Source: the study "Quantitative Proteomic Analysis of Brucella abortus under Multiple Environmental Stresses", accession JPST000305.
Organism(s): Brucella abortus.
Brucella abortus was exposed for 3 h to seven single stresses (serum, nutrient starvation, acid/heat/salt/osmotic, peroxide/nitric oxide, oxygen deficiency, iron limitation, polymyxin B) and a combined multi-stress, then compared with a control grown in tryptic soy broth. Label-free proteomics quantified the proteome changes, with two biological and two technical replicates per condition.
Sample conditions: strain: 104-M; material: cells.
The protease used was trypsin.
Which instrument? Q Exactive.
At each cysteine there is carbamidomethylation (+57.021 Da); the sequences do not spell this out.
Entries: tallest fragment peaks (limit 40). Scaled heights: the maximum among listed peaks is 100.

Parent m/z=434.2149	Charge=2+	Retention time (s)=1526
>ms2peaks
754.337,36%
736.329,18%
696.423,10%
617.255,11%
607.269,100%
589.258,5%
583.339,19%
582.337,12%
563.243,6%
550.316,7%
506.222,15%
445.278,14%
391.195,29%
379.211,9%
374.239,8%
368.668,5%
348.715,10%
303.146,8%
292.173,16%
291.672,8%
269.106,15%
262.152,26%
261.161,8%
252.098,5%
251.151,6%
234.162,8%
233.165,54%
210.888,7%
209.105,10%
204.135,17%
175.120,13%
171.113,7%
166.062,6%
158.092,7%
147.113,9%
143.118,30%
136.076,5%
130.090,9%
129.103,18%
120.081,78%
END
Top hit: LFTDESR
Confidence: firm
Mods: none
Molecular formula: C37H58N10O14
Calculated mass: 866.4134 Da
Precursor mass error: +2.1 ppm
Share of listed intensity explained: 58%
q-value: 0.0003
From protein: Methionine synthase (metH, Q57FI9)
Order not fixed by the main ion series: none
Fragment ions: 120.081 (imm. F) | 158.092 (y1-17) | 175.120 (y1) | 233.165 (a2) | 261.161 (b2) | 262.152 (y2) | 368.668 (y6-18(2+)) | 391.195 (y3) | 506.222 (y4) | 589.258 (y5-18) | 607.269 (y5) | 736.329 (y6-18) | 754.337 (y6)